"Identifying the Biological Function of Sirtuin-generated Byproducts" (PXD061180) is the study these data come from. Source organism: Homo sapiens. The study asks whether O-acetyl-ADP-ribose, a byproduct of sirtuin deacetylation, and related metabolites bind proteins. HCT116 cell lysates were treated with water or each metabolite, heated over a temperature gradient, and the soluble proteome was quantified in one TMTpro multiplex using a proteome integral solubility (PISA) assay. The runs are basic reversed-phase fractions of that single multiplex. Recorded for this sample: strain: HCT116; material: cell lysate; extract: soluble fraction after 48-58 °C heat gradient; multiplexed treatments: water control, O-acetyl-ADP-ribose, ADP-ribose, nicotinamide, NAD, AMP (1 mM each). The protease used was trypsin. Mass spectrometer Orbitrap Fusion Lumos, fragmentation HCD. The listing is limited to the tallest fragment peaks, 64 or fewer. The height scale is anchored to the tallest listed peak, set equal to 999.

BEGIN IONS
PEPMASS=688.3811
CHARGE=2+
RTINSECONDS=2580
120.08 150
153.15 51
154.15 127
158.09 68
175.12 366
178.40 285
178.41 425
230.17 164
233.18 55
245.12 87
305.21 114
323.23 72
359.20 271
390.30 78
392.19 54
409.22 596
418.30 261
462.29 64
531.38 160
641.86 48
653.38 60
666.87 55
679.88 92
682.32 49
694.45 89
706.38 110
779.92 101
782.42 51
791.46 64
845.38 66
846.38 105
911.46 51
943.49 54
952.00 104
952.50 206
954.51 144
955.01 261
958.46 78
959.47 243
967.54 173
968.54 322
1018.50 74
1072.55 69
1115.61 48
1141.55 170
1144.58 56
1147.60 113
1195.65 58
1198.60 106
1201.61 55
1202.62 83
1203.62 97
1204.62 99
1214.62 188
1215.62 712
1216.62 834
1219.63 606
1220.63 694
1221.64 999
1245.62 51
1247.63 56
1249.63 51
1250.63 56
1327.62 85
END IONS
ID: (+304.21)-LLYTGDFSR [99%]
Formula: C57[13C]7H99N13[15N]2O18
Species: Homo sapiens
Neutral mass: 1374.748 Da
Residues whose order the peaks leave open: T4-D6, F7-S8
Interpreted peaks: 120.08 = imm(F) | 158.09 = y1-NH3 | 175.12 = y1 | 245.12 = y2-NH3 | 305.21 = whole tag | 390.30 = a1 | 392.19 = y3-NH3 | 409.22 = y3 | 418.30 = b1 | 531.38 = b2 | 682.32 = y6 | 694.45 = b3 | 845.38 = y7 | 958.46 = y8 | 967.54 = b6